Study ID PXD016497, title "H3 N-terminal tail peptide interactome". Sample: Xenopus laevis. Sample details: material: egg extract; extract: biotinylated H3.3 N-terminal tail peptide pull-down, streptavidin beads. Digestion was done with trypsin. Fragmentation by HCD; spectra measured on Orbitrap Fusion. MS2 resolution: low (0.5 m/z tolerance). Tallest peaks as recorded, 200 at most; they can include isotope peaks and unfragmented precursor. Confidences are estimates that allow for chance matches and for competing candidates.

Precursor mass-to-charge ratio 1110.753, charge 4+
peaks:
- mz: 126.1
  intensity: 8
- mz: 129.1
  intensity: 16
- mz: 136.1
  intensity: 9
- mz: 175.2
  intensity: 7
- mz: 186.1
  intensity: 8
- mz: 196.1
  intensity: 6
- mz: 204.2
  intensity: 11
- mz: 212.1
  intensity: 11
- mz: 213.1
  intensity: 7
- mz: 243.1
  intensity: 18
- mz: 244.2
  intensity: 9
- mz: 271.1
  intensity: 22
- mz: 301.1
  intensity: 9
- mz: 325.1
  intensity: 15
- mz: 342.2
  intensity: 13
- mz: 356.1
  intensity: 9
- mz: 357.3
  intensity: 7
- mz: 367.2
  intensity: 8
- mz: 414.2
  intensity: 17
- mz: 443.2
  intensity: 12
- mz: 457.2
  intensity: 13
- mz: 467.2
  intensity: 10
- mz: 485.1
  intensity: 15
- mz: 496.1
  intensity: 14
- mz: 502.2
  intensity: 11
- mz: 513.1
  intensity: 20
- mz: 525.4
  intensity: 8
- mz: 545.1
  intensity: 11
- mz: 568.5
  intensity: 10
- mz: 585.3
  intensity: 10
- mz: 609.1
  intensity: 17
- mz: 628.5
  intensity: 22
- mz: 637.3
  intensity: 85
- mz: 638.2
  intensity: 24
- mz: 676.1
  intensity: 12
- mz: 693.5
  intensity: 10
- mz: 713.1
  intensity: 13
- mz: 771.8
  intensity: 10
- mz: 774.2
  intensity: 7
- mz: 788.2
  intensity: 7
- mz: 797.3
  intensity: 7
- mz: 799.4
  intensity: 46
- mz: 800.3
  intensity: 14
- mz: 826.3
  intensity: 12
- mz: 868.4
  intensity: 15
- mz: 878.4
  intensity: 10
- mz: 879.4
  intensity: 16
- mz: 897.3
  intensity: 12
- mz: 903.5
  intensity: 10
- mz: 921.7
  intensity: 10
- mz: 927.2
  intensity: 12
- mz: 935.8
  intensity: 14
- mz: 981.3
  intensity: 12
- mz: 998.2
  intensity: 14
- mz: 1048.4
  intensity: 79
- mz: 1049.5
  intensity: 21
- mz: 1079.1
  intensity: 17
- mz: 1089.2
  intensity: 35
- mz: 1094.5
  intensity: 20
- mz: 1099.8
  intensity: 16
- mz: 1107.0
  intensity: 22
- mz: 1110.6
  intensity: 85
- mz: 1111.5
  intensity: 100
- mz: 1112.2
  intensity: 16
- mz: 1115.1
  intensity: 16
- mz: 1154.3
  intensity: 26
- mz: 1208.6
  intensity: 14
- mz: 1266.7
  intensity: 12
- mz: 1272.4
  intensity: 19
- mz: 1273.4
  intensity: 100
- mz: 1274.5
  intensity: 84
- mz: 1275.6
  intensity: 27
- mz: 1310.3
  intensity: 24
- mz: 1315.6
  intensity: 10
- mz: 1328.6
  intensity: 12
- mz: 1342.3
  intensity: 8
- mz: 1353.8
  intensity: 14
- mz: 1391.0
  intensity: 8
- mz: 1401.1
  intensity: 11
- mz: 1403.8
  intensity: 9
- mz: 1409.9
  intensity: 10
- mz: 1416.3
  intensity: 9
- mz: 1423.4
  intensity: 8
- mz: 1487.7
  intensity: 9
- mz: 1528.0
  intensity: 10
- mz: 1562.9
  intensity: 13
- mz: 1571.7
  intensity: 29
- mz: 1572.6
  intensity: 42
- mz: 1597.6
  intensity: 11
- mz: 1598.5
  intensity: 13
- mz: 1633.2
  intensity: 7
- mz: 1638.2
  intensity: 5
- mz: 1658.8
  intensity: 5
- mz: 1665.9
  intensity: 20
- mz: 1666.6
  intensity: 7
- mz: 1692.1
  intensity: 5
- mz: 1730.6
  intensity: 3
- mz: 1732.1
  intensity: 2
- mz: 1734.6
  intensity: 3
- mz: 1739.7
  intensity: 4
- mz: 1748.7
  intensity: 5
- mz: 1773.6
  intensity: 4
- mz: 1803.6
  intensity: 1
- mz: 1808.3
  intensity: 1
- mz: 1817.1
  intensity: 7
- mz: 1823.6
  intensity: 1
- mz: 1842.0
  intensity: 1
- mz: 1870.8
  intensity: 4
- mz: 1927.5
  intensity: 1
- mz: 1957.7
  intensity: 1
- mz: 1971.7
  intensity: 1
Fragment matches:
175.2  y(1)
676.1  y(5)
903.5  y(7)
1089.2  y(9)
545.1  y(9)²⁺
1273.4  y(11)
637.3  y(11)²⁺
1597.6  y(14)
799.4  y(14)²⁺
1401.1  y(24)²⁺
1571.7  y(27)²⁺
1048.4  y(27)³⁺
1665.9  y(29)²⁺
1730.6  y(30)²⁺
1272.4  y(34)³⁺
243.1  b(2)
414.2  b(4)
513.1  b(5)
797.3  b(8)
868.4  b(9)
981.3  b(10)
1107.0  b(21)²⁺
1528.0  b(28)²⁺
1633.2  b(30)²⁺
496.1  b(5)-NH3
1817.1  b(34)-H2O²⁺
1274.5  y(11)+i
Sequence: LENGVLGNALEGMPEDDEEEAEKEEDPNIPSADNLDEKER
Match confidence: confident
PTMs: none | Formula: C182H287N49O78S | Share of listed intensity explained: 39% | Backbone bonds with an ion: 19 of 39 | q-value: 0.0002 | Measured neutral mass: 4438.983 Da | Order not fixed by the main ion series: L1-E2, N3-G4, G7-N8, G12-M13, P14-D16, D17-A21, E22-D26, P27-N28, A32-D33, N34-L35, D36-E39